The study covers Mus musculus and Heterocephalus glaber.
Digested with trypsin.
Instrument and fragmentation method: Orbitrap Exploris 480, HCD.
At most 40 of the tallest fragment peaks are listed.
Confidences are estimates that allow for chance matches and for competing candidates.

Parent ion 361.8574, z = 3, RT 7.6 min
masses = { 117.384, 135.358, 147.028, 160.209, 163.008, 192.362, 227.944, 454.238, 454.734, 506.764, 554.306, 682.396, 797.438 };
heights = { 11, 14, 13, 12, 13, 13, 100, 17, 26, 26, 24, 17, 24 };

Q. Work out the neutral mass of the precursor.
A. The m/z less the proton mass (1.00728), all multiplied by 3, is 1082.550 Da.

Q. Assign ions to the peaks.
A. 554.306 -> y4, 682.396 -> y5, 797.438 -> y6, 506.764 -> y8^2, 454.238 -> y7-H2O^2, 454.734 -> y7-NH3^2

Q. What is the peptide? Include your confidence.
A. ASQDKHREL (confident)

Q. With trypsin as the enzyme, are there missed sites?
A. 2 skipped, after K5 and R7.

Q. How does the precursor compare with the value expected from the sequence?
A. +3.2 ppm, based on a calculated m/z of 361.8562.